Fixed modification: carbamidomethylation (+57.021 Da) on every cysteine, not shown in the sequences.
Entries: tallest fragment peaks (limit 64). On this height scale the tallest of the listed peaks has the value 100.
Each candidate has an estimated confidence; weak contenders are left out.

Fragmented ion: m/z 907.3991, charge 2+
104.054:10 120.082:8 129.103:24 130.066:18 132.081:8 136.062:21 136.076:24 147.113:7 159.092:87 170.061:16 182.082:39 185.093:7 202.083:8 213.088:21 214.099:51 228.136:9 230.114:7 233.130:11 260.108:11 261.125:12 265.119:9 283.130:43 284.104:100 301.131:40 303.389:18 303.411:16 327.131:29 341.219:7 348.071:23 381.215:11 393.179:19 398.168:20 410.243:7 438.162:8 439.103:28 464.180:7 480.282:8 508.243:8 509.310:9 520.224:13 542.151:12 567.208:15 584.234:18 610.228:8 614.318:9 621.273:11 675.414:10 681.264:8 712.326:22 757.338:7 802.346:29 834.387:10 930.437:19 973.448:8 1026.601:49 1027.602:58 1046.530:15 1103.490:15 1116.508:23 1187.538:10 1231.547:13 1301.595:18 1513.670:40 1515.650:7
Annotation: b2-NH3 at 284.104, immonium W at 159.092, y2 at 283.130, b2 at 301.131, y13 at 1513.670, y1 at 182.082, y6 at 802.346, internal NPD at 327.131, immonium Y at 136.076, y9 at 1116.508, internal PD at 213.088, internal PDNA at 398.168, y3-H2O at 393.179, y7 at 930.437, internal PDNAGE at 584.234, y11 at 1301.595, internal PYMQ at 520.224, internal PY at 261.125, internal PY-CO at 233.130, internal MQ at 260.108, internal PYMQT at 621.273, y10 at 1187.538, immonium M at 104.054, y2-H2O at 265.119, b6-NH3 at 681.264, b5-NH3 at 610.228, y13^2 at 757.338, internal QT at 230.114, internal PD-CO at 185.093
Best match: WNPDNAGEKPYMQTY
Confidence: 99%
Not ruled out: none
Modifications: none | Chemical formula: C81H112N20O26S | Precursor error: +3.3 ppm | Matched intensity: 55% | Backbone bonds with an ion: 8 of 14 | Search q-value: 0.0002 | From protein: Succinate dehydrogenase [ubiquinone] iron-sulfur subunit, mitochondrial (SdhB, P21914) | Location: 54-68 | Precursor neutral mass: 1812.784 Da | Termini: one end was not made by the enzyme | Stretches of unproven order: W1-N2, P3-D4, G7-E8, P10-Q13

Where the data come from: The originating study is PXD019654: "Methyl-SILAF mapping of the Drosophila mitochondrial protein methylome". The sample is from Drosophila melanogaster. Digestion of the proteins employed trypsin. Fragmentation technique: HCD.